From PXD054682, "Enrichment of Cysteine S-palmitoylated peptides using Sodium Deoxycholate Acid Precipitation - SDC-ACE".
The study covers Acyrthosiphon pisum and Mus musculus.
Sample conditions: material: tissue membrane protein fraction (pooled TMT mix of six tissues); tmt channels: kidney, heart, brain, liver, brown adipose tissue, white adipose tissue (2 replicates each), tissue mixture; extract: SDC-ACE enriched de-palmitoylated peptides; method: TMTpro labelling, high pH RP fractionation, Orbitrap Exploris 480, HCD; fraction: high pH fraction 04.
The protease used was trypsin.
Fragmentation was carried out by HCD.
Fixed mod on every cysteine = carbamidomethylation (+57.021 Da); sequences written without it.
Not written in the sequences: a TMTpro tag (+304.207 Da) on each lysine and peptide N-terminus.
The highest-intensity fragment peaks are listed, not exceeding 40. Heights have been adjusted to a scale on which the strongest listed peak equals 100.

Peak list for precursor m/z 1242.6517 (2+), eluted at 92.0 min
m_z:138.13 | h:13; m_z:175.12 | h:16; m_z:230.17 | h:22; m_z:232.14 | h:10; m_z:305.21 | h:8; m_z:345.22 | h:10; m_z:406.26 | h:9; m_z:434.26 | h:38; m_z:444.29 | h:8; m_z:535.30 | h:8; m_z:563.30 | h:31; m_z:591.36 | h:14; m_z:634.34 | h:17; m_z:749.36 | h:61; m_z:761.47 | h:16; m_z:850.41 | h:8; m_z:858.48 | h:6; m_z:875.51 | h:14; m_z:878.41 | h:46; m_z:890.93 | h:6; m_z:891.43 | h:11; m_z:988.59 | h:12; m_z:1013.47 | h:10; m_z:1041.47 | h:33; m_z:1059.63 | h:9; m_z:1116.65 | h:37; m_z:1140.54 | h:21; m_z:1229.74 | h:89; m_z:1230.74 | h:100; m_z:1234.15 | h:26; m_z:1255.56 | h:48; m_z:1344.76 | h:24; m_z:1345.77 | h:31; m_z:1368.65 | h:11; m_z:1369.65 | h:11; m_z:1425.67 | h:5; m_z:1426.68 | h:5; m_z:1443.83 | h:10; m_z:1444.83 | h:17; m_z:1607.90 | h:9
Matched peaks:
y1 +R	175.12
y2 +G	232.14
y3 +L	345.22
y4 +V	444.29
y5 +F	591.36
y7 +GI	761.47
y8 +N	875.51
y9 +L	988.59
y10 +A	1059.63
y11 +G	1116.65
y12 +I	1229.74
y13 +D	1344.76
y14 +V	1443.83
b1 +E	434.26
b2 +E	563.30
b3 +A	634.34
b4 +D	749.36
b5 +E	878.41
b6 +Y	1041.47
b7 +V	1140.54
b8 +D	1255.56
b9 +I	1368.65
b10 +G	1425.67
y8-NH3	858.48
a1	406.26
a2	535.30
a5	850.41
a6	1013.47
precursor-NH3++	1234.15
tag ion	305.21
y12 13C	1230.74
y13 13C	1345.77
b9 13C	1369.65
b10 13C	1426.68
y14 13C	1444.83
Shortlist:
- EEADEYVDIGALNGIFVLGR | very high
PTMs: only the fixed ones
Chemical formula: C105[13C]7H175N25[15N]2O36
Calculated mass: 2483.2869 Da
Precursor mass error: +0.8 ppm
Intensity explained: 93%
Cleavages seen: 18 of 19
Source protein: ATP-citrate synthase (Acly, Q91V92)
Species: Mus musculus